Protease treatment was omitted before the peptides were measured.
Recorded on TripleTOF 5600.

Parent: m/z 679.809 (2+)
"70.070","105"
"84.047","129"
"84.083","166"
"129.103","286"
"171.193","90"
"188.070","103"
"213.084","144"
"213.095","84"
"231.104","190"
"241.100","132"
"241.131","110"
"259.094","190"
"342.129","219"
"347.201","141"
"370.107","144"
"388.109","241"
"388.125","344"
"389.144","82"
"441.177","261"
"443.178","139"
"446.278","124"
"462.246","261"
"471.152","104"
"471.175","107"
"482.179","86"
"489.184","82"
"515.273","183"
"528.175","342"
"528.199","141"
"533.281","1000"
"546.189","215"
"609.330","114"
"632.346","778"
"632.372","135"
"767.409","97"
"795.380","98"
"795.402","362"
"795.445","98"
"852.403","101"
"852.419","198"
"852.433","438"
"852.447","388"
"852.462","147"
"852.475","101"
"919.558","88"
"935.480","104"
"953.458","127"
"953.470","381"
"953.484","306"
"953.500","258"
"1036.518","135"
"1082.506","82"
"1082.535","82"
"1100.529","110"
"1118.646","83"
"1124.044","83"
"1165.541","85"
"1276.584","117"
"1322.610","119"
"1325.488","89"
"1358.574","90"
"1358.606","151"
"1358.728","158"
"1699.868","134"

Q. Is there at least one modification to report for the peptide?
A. Yes, the peptide bears oxidation on M3.

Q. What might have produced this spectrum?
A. {"EEM[+15.9949]TGYVATRW": "very high, 99%"}

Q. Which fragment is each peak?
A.
y3	462.246
y4	533.281
y5	632.346
y6	795.402
y7	852.433
y8	953.484
y9	1100.529
b2	259.094
y4-H2O	515.273
y8-H2O	935.480
y9-CH4SO	1036.518
y9-H2O	1082.506
b3-CH4SO	342.129
b3-H2O	388.125
b4-CH4SO	443.178
b5-H2O	546.189
prec	1358.606

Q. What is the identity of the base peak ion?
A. The ion observed at m/z 533.281 is y4. It represents the last 4 residues (ATRW), charge 1+.

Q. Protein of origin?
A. Mitogen-activated protein kinase 11 (MAPK11, Q15759), residues 177 to 187.